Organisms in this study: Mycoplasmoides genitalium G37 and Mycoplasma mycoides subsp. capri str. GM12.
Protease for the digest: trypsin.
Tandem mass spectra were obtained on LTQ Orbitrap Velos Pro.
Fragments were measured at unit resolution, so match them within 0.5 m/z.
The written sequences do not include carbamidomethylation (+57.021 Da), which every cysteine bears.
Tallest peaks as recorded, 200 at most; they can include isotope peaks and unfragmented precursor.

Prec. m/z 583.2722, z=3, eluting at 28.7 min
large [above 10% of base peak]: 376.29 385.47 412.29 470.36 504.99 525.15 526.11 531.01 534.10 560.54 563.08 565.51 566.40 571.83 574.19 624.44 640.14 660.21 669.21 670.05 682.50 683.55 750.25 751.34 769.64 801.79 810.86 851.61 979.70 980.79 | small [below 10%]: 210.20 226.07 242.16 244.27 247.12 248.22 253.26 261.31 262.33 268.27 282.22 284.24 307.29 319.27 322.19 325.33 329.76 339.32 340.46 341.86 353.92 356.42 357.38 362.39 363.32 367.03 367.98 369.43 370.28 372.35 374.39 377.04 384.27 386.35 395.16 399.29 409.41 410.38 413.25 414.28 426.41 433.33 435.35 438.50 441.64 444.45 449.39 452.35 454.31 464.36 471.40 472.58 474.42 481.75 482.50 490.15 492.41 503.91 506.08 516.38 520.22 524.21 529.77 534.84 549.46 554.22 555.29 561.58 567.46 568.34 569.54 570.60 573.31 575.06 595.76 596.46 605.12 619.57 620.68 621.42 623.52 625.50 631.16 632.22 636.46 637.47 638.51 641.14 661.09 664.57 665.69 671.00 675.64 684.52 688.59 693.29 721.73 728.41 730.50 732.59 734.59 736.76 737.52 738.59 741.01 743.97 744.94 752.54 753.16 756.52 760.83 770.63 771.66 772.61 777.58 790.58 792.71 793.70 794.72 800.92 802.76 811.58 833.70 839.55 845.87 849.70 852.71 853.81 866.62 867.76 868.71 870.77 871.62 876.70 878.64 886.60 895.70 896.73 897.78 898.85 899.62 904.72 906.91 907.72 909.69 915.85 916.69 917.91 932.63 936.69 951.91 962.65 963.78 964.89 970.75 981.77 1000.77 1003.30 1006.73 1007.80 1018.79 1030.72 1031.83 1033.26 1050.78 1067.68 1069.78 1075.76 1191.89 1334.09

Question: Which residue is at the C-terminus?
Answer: Lysine, K.

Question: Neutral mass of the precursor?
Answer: 1746.795 Da, which is the difference m/z − 1.00728 multiplied by 3.

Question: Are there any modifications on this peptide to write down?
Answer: Yes; cyclisation to pyroglutamate on the N-terminus.

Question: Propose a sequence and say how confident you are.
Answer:
#1 [Gln->pyro-Glu]-QYHPDLNKSPDAHDK: high, 99%

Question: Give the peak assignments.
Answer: y2 262.33; y3 399.29; y4 470.36; y6 682.50; y7 769.64; y7++ 385.47; y10++ 563.08; y12++ 669.21; b3 412.29; b5 624.44; b7 851.61; b8 979.70; b9++ 534.10; b11++ 640.14; b13++ 743.97; b14++ 801.79; b14+++ 534.84; y4-H2O 452.35; y12-H2O++ 660.21; b9-H2O++ 525.15; b6 or y13++ 737.52; b3 M+1 413.25; y4 M+1 471.40; b5 M+1 625.50; y6 M+1 683.55; y7 M+1 770.63; b7 M+1 852.71; b8 M+1 980.79